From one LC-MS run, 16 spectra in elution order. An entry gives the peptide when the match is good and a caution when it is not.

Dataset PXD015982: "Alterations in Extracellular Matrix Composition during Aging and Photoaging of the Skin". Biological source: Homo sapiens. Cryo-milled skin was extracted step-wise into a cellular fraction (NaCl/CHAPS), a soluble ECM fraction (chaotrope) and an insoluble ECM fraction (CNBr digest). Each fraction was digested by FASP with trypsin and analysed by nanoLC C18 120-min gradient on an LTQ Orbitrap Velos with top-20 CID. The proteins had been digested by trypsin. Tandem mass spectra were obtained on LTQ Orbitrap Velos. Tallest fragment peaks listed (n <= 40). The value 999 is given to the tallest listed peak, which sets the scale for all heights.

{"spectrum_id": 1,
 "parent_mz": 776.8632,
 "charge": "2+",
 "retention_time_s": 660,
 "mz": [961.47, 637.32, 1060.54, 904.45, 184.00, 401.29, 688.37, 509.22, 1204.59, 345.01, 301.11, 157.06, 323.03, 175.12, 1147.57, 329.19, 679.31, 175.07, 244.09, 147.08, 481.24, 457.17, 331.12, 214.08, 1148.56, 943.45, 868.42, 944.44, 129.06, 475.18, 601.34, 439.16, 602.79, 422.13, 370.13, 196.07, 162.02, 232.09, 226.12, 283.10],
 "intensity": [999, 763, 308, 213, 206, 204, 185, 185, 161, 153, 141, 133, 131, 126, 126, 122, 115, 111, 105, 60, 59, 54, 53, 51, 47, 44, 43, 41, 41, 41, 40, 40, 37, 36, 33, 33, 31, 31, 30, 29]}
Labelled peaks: 147.08 (a2), 157.06 (b2-H2O), 175.07 (b2), 175.12 (y1), 214.08 (int(SSG-H2O)), 232.09 (int(SSG)), 244.09 (b3-H2O), 329.19 (y3), 331.12 (b4-H2O), 475.18 (b6-H2O), 481.24 (y9++), 601.34 (y5), 602.79 (y12++), 688.37 (y6), 904.45 (y8), 943.45 (y9-H2O), 944.44 (y9-NH3), 961.47 (y9), 1060.54 (y10), 1147.57 (y11), 1204.59 (y12)
Sequence: SSSSGSVGESSSK[Carbamidomethyl]GPR, probability 70%

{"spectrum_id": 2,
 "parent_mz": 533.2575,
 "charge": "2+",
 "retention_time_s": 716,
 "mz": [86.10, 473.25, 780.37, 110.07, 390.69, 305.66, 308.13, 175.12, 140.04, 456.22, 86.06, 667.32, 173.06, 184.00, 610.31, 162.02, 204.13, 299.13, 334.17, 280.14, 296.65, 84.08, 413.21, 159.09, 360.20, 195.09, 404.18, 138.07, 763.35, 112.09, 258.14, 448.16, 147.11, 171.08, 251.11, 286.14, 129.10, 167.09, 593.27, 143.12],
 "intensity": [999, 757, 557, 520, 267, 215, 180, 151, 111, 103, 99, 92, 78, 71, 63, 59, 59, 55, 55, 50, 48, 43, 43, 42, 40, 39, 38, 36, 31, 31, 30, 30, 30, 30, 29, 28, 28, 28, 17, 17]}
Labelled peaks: 86.10 (immonium L/I), 110.07 (immonium H), 112.09 (immonium R-NH3), 167.09 (int(GH-CO)), 171.08 (int(P[Oxidation]G)), 173.06 (b2), 175.12 (y1), 195.09 (int(GH)), 251.11 (int(HP[Oxidation])), 258.14 (a3), 286.14 (b3), 299.13 (int(P[Oxidation]GQ)), 305.66 (y5++), 308.13 (int(P[Oxidation]GH)), 334.17 (y6++), 360.20 (y3), 390.69 (y7++), 456.22 (y4-NH3), 473.25 (y4), 593.27 (b6), 610.31 (y5), 667.32 (y6), 780.37 (y7)
Sequence: DGLP[Oxidation]GHP[Oxidation]GQR, probability 90%
Bonds covered: 7 of 9
Residues the ladder does not order: D1-G2, G8-Q9

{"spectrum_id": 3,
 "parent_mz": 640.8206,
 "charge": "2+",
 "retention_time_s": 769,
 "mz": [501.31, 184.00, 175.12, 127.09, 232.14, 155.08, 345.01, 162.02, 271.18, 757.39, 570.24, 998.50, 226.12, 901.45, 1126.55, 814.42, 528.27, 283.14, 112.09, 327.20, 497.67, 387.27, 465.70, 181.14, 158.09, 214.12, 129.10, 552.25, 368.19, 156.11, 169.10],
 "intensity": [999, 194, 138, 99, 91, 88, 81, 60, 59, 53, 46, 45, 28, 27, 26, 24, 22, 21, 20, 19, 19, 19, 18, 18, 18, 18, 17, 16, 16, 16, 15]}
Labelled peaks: 112.09 (immonium R-NH3), 127.09 (a2), 155.08 (b2), 158.09 (y1-NH3), 175.12 (y1), 226.12 (b3), 232.14 (y2), 283.14 (b4), 528.27 (y11++), 757.39 (y7), 814.42 (y8), 901.45 (y9), 998.50 (y10), 1126.55 (y12)
Sequence: GPAGPSGPAGK[Carbamidomethyl]DGR, probability 70%

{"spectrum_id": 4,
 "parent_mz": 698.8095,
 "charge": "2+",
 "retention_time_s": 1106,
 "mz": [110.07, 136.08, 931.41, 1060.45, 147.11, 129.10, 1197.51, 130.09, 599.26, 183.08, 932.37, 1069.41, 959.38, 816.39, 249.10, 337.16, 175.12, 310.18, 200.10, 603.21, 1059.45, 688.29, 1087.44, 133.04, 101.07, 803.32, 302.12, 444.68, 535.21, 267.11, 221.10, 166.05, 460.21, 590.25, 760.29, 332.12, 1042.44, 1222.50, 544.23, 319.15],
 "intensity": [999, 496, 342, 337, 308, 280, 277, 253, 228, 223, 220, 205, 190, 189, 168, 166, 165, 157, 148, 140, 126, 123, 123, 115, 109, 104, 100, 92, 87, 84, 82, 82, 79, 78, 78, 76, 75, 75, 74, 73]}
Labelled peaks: 101.07 (immonium Q), 110.07 (immonium H), 129.10 (y1-H2O), 130.09 (y1-NH3), 136.08 (immonium Y), 147.11 (y1), 183.08 (b2-NH3), 200.10 (b2), 249.10 (int(HE-H2O)), 267.11 (int(HE)), 310.18 (y2), 319.15 (b3-H2O), 337.16 (b3), 535.21 (b9-H2O++), 544.23 (b9++), 590.25 (y9-H2O++), 599.26 (y9++), 816.39 (y6), 931.41 (y7), 959.38 (b8), 1042.44 (y8-H2O), 1059.45 (a9), 1060.45 (y8), 1087.44 (b9), 1197.51 (y9)
Sequence: AQHEDQVEQYK, carrying a sodium ion in place of a proton (+21.982 Da) at an undetermined site, probability 90%
Source protein: Prelamin-A/C (LMNA, P02545)
Location: 250-260

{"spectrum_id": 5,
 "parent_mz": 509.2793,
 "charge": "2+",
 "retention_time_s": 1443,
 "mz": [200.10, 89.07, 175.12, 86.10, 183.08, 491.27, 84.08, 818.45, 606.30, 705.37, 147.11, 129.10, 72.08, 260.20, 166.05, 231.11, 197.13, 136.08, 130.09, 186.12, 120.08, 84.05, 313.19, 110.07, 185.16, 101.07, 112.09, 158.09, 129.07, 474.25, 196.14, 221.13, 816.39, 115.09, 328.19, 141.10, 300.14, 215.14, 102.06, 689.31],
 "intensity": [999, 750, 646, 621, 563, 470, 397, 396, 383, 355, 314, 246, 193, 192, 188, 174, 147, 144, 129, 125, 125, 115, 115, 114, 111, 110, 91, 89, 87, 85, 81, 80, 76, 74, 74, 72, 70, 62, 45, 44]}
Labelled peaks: 72.08 (immonium V), 84.05 (immonium Q-NH3), 86.10 (immonium L/I), 101.07 (immonium Q), 112.09 (immonium R-NH3), 158.09 (y1-NH3), 175.12 (y1), 183.08 (b2-NH3), 200.10 (b2), 313.19 (b3), 328.19 (int(LVD)), 474.25 (y3-NH3), 491.27 (y3), 606.30 (y4), 705.37 (y5), 818.45 (y6)
Sequence: AQLVDMK[Carbamidomethyl]R, probability 75%

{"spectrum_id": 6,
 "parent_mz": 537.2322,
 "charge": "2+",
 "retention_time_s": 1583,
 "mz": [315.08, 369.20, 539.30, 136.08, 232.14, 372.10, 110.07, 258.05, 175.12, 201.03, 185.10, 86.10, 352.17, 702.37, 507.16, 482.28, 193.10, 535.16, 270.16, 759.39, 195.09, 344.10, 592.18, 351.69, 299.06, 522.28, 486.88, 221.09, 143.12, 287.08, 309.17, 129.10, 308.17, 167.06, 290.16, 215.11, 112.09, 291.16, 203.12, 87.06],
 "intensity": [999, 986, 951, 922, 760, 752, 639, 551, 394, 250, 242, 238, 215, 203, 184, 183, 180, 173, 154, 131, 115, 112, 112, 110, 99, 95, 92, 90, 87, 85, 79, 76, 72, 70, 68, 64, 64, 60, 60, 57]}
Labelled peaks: 86.10 (immonium L/I), 110.07 (immonium H), 112.09 (immonium R-NH3), 136.08 (immonium Y), 175.12 (y1), 193.10 (int(GY-CO)), 195.09 (int(HG)), 201.03 (b2), 215.11 (y2-NH3), 221.09 (int(GY)), 232.14 (y2), 258.05 (b3), 270.16 (y5++), 287.08 (a4), 308.17 (int(GIH)), 315.08 (b4), 344.10 (a5), 351.69 (y6++), 352.17 (y3-NH3), 369.20 (y3), 372.10 (b5), 482.28 (y4), 507.16 (a6), 522.28 (y5-NH3), 535.16 (b6), 539.30 (y5), 592.18 (b7), 702.37 (y6), 759.39 (y7)
Sequence: C[Pyro-carbamidomethyl]GGGGYGIHGR, probability 75%

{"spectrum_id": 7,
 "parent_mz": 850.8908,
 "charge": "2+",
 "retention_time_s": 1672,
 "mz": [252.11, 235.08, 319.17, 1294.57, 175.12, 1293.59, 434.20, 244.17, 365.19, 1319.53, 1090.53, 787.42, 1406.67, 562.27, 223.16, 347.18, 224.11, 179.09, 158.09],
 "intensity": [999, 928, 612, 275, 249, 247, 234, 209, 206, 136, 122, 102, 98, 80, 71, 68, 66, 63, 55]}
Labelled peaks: 158.09 (y1-NH3), 175.12 (y1), 224.11 (a2), 235.08 (b2-NH3), 252.11 (b2), 319.17 (y3), 347.18 (b3-H2O), 365.19 (b3), 434.20 (y4), 562.27 (b6-H2O)
Sequence: NHLGSAWEQ[Deamidated]SRDGSR, probability 80%

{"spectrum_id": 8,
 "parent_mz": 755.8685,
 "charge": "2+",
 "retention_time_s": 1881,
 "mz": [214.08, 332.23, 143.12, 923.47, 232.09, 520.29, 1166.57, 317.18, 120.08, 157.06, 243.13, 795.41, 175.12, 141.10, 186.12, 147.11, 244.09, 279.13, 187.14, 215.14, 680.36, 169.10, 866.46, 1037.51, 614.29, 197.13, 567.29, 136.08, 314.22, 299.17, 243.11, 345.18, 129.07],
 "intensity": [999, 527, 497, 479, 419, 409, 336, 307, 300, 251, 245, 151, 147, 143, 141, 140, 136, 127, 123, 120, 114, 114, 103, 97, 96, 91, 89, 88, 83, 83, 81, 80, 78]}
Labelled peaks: 120.08 (immonium F), 129.07 (int(GA)), 147.11 (y1), 157.06 (b2-H2O), 214.08 (b3-H2O), 215.14 (int(IE-CO)), 232.09 (b3), 243.11 (int(NGA)), 243.13 (int(IE)), 244.09 (int(EN)), 314.22 (y2-H2O), 317.18 (a4), 332.23 (y2), 345.18 (b4), 520.29 (y4), 795.41 (y6), 866.46 (y7), 923.47 (y8), 1037.51 (y9), 1166.57 (y10)
Sequence: SSGIENGAFQGMK[Carbamidomethyl]K, probability 75%

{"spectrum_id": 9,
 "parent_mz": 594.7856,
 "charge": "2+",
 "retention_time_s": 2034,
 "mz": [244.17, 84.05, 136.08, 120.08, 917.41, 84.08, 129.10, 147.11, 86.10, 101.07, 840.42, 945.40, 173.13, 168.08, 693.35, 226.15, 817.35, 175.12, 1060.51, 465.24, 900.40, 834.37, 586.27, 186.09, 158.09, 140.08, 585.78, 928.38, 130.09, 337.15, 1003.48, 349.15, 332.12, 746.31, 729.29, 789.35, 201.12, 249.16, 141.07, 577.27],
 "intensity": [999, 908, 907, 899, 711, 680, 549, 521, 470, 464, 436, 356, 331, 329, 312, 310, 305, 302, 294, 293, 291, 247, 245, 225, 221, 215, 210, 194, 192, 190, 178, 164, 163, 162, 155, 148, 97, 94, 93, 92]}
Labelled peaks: 84.05 (immonium Q-NH3), 84.08 (immonium K-NH3), 101.07 (a1), 120.08 (immonium F), 129.10 (y1-H2O), 130.09 (y1-NH3), 136.08 (immonium Y), 147.11 (y1), 158.09 (a2), 168.08 (b2-H2O), 186.09 (b2), 226.15 (y2-H2O), 244.17 (y2), 332.12 (b3-NH3), 349.15 (b3), 577.27 (b5-H2O), 585.78 (parent-H2O++), 586.27 (parent-NH3++), 693.35 (y6), 729.29 (b6-NH3), 746.31 (b6), 789.35 (a7), 817.35 (b7), 840.42 (y7), 917.41 (a8), 928.38 (b8-NH3), 945.40 (b8), 1003.48 (y8), 1060.51 (y9)
Sequence: QGYFVEAQPK with a sodium ion in place of a proton (+21.982 Da); the site is not settled, probability 90%
Source protein: Serum amyloid P-component (APCS, P02743)
Location: 140-149

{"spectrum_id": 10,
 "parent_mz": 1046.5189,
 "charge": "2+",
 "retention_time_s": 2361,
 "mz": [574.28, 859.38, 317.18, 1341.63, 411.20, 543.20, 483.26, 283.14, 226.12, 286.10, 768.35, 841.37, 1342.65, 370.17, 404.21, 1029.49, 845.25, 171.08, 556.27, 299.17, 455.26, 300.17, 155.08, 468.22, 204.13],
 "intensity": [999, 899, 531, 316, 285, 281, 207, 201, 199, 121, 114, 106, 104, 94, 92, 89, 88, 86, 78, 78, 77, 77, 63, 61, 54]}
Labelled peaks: 155.08 (int(GP)), 171.08 (int(P[Oxidation]G)), 204.13 (y2), 226.12 (int(PQ)), 283.14 (int(GPQ)), 286.10 (int(P[Oxidation]GD)), 299.17 (y3-H2O), 317.18 (y3), 370.17 (int(QP[Oxidation]GA)), 404.21 (y4), 411.20 (int(PQGQ)), 483.26 (int(P[Oxidation]GAAGI)), 543.20 (int(P[Oxidation]GDP[Oxidation]GS)), 556.27 (y6-H2O), 574.28 (y6), 841.37 (y9-H2O), 859.38 (y9), 1029.49 (y11), 1341.63 (y15)
Sequence: GLLGPQGQP[Oxidation]GAAGIP[Oxidation]GDP[Oxidation]GSP[Oxidation]GK, probability 35%

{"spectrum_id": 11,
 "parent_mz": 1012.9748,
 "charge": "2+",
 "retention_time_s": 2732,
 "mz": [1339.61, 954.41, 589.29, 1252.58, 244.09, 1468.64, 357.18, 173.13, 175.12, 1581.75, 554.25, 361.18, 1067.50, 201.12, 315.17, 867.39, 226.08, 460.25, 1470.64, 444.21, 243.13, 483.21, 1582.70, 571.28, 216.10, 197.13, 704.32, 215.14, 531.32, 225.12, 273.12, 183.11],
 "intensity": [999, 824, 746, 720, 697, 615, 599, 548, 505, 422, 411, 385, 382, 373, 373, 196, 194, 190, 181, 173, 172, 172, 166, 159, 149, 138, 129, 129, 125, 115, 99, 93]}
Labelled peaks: 173.13 (a2), 175.12 (y1), 183.11 (b2-H2O), 201.12 (b2), 215.14 (int(EL-CO)), 216.10 (int(NE-CO)), 225.12 (int(EL-H2O)), 226.08 (int(NE-H2O)), 243.13 (int(EL)), 244.09 (int(NE)), 273.12 (int(SGQ)), 315.17 (b3), 357.18 (int(NEL)), 361.18 (y3), 444.21 (b4), 460.25 (y4), 571.28 (y5-H2O), 589.29 (y5), 704.32 (y6), 867.39 (y7), 954.41 (y8), 1067.50 (y9), 1252.58 (y11), 1339.61 (y12), 1468.64 (y13), 1581.75 (y14)
Sequence: TVNELESGQISYDEVGER, probability 99%
Bonds covered: 14 of 17
Source protein: Desmoplakin (DSP, P15924)
Location: 2232-2249
Peptide ends: one end was not made by the enzyme
Residues the ladder does not order: T1-V2, G8-Q9, G16-E17

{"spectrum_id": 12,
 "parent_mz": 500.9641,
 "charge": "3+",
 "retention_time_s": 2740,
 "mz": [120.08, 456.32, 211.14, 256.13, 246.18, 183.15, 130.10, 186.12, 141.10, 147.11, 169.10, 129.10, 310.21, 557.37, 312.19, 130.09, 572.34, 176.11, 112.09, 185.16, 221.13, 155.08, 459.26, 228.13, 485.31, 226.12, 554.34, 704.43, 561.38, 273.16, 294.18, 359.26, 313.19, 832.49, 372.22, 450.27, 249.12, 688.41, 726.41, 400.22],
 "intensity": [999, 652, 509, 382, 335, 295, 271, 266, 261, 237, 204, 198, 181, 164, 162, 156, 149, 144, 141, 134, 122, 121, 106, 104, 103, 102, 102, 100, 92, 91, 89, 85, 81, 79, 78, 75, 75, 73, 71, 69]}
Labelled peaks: 120.08 (immonium F), 129.10 (y1-H2O), 130.09 (y1-NH3), 147.11 (y1), 155.08 (int(PG)), 183.15 (int(PL-CO)), 211.14 (int(PL)), 221.13 (int(FT-CO)), 226.12 (int(PGA)), 246.18 (y2), 249.12 (int(FT)), 273.16 (int(SK[Carbamidomethyl])), 294.18 (int(TPL-H2O)), 310.21 (int(PLV)), 312.19 (int(TPL)), 359.26 (y3), 372.22 (int(SK[Carbamidomethyl]V)), 456.32 (y4), 459.26 (int(SK[Carbamidomethyl]VS)), 485.31 (b4), 557.37 (y5), 572.34 (b5), 704.43 (y6), 726.41 (b7), 832.49 (y8)
Sequence: ISK[Carbamidomethyl]VSPGAFTPLVK, probability 55% / [Carbamidomethyl]-ISKVSPGAFTPLVK, probability 15%

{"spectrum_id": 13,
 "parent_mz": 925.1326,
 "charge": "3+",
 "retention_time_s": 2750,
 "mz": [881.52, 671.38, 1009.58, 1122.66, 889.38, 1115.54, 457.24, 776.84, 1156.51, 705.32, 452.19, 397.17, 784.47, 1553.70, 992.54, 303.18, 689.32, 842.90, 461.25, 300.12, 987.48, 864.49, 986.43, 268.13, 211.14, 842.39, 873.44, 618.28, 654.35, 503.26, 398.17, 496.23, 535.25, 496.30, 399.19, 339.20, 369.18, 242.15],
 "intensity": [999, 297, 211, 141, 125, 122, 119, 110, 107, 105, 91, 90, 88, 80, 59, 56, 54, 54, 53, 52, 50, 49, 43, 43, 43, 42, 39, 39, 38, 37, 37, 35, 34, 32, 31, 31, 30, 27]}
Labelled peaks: 211.14 (int(PL)), 242.15 (int(IQ)), 268.13 (int(GP[Oxidation]P)), 300.12 (int(P[Oxidation]GE)), 339.20 (int(IQP)), 397.17 (int(PP[Oxidation]GE)), 399.19 (int(P[Oxidation]GEV)), 452.19 (b5), 461.25 (y4), 535.25 (int(P[Oxidation]GP[Oxidation]PGP)), 654.35 (y6-NH3), 671.38 (y6), 776.84 (b17++), 784.47 (y7), 864.49 (y8-NH3), 881.52 (y8), 889.38 (b10), 986.43 (b11), 992.54 (y9-NH3), 1009.58 (y9), 1122.66 (y10), 1156.51 (b13)
Sequence: GEAGHP[Oxidation]GP[Oxidation]PGPP[Oxidation]GPP[Oxidation]GEVIQPLPIQASR, probability 20% / GEAGHP[Oxidation]GPP[Oxidation]GPP[Oxidation]GP[Oxidation]PGEVIQPLPIQASR, probability 20%

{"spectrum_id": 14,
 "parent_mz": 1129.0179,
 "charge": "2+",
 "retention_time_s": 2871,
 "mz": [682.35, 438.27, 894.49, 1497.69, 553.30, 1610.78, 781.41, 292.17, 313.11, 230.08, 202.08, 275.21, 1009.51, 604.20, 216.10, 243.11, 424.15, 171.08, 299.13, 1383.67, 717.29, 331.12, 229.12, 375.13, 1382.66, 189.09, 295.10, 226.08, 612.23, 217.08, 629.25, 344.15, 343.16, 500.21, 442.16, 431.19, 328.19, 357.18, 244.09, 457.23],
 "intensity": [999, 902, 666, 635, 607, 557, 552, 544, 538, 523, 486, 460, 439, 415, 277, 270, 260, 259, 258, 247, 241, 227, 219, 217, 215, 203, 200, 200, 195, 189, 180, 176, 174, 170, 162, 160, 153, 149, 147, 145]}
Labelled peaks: 171.08 (b2-H2O), 189.09 (b2), 202.08 (int(NS)), 216.10 (int(SQ)), 217.08 (int(SE)), 229.12 (int(LN[Deamidated])), 230.08 (int(N[Deamidated]N)), 243.11 (int(QN)), 244.09 (int(QD)), 275.21 (y2), 292.17 (int(YK)), 299.13 (b3-H2O), 313.11 (int(NSE-H2O)), 328.19 (int(DLV)), 331.12 (int(NSE)), 343.16 (int(LN[Deamidated]N)), 344.15 (int(VED)), 357.18 (int(QDL)), 375.13 (int(MQD)), 431.19 (b4), 438.27 (y3), 500.21 (b5-H2O), 553.30 (y4), 629.25 (b6-H2O), 781.41 (y6), 894.49 (y7), 1009.51 (y8), 1382.66 (y11), 1383.67 (y11 isotope), 1497.69 (y12), 1610.78 (y13)
Sequence: TSQNSELN[Deamidated]NMQDLVEDYKK, probability 95%
Bonds covered: 11 of 18
Source protein: Keratin, type II cytoskeletal 2 epidermal (KRT2, P35908)
Location: 248-266
Residues the ladder does not order: T1-S2, Q3-N4, S5-E6, N9-Q11, V14-E15

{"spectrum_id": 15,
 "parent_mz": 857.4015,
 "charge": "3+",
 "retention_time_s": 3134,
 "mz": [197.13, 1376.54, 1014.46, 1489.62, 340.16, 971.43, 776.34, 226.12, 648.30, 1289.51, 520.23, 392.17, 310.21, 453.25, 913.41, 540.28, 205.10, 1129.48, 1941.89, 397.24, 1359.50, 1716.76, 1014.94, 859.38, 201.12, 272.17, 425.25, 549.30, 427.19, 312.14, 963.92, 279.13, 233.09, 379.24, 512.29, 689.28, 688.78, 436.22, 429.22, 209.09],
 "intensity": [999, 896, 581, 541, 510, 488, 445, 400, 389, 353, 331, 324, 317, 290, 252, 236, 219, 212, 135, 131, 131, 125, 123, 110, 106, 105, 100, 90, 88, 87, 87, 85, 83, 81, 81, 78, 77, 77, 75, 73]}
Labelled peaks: 197.13 (int(PV)), 201.12 (int(LS)), 205.10 (a2), 226.12 (int(PQ)), 233.09 (b2), 310.21 (int(PVL)), 312.14 (b3-H2O), 340.16 (int(PQN)), 392.17 (y3), 397.24 (int(PVLS)), 427.19 (int(SPQN)), 429.22 (b4), 453.25 (int(PQNL)), 520.23 (y4), 648.30 (y5), 688.78 (y11++), 689.28 (y11++ isotope), 776.34 (y6), 913.41 (y7), 971.43 (y16++), 1014.46 (y8), 1014.94 (y17++), 1129.48 (y9), 1289.51 (y10), 1359.50 (y11-NH3), 1376.54 (y11), 1489.62 (y12), 1716.76 (y14), 1941.89 (y16)
Sequence: MTPVLSPQNLLSC[Carbamidomethyl]DTHQQQGC[Carbamidomethyl]R, probability 99%
Bonds covered: 15 of 21
Source protein: Tubulointerstitial nephritis antigen-like (TINAGL1, Q9GZM7)
Location: 250-271
Peptide ends: one end was not made by the enzyme
Residues the ladder does not order: M1-T2, P3-V4, P7-Q8, N9-L10, G20-R22

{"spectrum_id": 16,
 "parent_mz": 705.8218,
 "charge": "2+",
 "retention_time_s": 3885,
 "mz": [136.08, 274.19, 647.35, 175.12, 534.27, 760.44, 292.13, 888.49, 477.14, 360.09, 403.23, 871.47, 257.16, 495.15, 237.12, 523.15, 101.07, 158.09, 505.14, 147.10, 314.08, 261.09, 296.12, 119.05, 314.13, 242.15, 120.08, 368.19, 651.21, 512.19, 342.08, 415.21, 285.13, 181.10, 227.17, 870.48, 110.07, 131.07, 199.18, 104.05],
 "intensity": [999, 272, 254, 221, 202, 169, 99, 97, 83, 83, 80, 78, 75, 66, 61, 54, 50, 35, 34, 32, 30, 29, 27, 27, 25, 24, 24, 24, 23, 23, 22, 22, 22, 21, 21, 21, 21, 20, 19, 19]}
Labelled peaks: 101.07 (immonium Q), 104.05 (immonium M), 136.08 (immonium Y), 158.09 (y1-NH3), 175.12 (y1), 199.18 (int(LI-CO)), 227.17 (int(LI)), 242.15 (int(QL)), 257.16 (y2-NH3), 261.09 (int(ME)), 274.19 (y2), 292.13 (int(YQ)), 342.08 (b3-H2O), 360.09 (b3), 403.23 (y3), 495.15 (a4), 505.14 (b4-H2O), 523.15 (b4), 534.27 (y4), 647.35 (y5), 651.21 (b5), 760.44 (y6), 870.48 (y7-H2O), 871.47 (y7-NH3), 888.49 (y7)
Sequence: C[Pyro-carbamidomethyl]DTYQLIMEVR, probability 70%